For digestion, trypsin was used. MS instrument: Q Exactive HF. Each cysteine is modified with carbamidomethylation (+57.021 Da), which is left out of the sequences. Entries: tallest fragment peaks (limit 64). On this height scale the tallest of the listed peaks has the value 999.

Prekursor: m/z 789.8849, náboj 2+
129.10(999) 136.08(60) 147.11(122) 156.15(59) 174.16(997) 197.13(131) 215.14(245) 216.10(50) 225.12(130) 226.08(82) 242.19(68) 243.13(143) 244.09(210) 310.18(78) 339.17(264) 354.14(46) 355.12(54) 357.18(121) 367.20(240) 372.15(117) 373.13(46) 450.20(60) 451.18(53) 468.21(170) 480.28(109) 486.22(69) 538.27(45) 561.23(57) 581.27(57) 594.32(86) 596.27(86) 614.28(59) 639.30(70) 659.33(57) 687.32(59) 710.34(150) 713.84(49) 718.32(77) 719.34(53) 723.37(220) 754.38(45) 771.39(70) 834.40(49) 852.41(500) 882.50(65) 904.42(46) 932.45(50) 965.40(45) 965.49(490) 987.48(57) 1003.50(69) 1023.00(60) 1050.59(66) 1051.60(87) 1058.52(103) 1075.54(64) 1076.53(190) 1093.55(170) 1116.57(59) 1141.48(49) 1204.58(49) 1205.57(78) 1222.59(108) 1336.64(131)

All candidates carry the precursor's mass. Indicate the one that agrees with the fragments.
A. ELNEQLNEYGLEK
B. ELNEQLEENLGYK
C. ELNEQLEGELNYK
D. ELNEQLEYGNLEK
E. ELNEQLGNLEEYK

B
The counts of b and y ions that match are 10 for A, 15 for B, 12 for C, 11 for D and 11 for E.

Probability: 0.99
Explained peaks:
m/z 147.11: y1
m/z 310.18: y2
m/z 367.20: y3
m/z 480.28: y4
m/z 594.32: y5
m/z 723.37: y6
m/z 852.41: y7
m/z 965.49: y8
m/z 1093.55: y9
m/z 1222.59: y10
m/z 1336.64: y11
m/z 243.13: b2
m/z 357.18: b3
m/z 486.22: b4
m/z 614.28: b5
m/z 129.10: y1-H2O
m/z 834.40: y7-H2O
m/z 1075.54: y9-H2O
m/z 1076.53: y9-NH3
m/z 538.27: y9-H2O 2+
m/z 1204.58: y10-H2O
m/z 1205.57: y10-NH3
m/z 225.12: b2-H2O
m/z 339.17: b3-H2O
m/z 468.21: b4-H2O
m/z 596.27: b5-H2O
m/z 215.14: a2
m/z 216.10: NE-CO internal
m/z 226.08: NE-H2O internal
m/z 244.09: NE internal
m/z 354.14: NEQ-H2O internal
m/z 355.12: EEN-H2O internal
m/z 372.15: NEQ internal
m/z 373.13: EEN internal
m/z 136.08: imm(Y)